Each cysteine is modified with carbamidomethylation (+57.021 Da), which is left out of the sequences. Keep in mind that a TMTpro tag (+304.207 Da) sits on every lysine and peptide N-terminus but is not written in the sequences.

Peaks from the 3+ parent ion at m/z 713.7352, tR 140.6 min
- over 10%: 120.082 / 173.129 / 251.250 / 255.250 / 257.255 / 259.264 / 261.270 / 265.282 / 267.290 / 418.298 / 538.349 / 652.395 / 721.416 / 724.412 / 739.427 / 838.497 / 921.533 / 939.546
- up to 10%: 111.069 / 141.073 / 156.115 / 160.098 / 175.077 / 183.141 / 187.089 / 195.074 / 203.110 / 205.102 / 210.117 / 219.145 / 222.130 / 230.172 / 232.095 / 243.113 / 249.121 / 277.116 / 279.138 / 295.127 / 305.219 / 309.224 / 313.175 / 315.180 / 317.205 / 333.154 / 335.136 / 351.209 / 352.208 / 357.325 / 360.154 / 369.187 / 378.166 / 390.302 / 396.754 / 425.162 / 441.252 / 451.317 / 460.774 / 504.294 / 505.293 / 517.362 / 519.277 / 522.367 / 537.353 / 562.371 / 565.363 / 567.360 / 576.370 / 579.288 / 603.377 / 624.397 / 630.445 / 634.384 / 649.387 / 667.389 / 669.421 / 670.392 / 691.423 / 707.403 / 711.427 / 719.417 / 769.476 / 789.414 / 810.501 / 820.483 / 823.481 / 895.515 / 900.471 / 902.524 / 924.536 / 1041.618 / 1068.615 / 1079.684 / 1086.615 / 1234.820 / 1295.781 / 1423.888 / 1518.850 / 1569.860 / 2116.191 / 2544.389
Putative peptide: LFSSVTFETVGESK
Reliability: 99%
Chemical formula: C85[13C]14H157N17[15N]4O30
Monoisotopic mass: 2138.1756 Da
Backbone bonds with an ion: 13 of 13
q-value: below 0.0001
Peak annotations: 120.082 immonium F, 724.412 y4, 739.427 b4, 939.546 b6, 921.533 b6-H2O, 838.497 b5, 721.416 b4-H2O, 652.395 b3, 538.349 y2, 418.298 b1, 667.389 y3, 823.481 y5, 451.317 y1, 565.363 b2, 634.384 b3-H2O, 924.536 y6, 810.501 a5, 820.483 b5-H2O, 649.387 y3-H2O, 378.166 TFE internal, 390.302 a1, 1086.615 b7, 624.397 a3, 711.427 a4, 360.154 TFE-H2O internal

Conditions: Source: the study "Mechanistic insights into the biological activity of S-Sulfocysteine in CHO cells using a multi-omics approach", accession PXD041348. Taxonomy: Cricetulus griseus. The study examines how S-sulfocysteine, a cysteine derivative used in feeds, is taken up and metabolized by antibody-producing CHO-K1 GS cells during a fed-batch process. Cells fed cysteine or S-sulfocysteine were sampled over culture days for metabolomics and TMT-based proteomics. These runs are high-pH fractions of one TMT-multiplexed day-10 proteome sample. Conditions of this sample: run type: fraction series; strain: CHO-K1 GS; material: cells; extract: tryptic peptides, high pH reversed-phase fraction; fraction: fraction 4. Enzyme: trypsin. MS instrument: timsTOF Pro.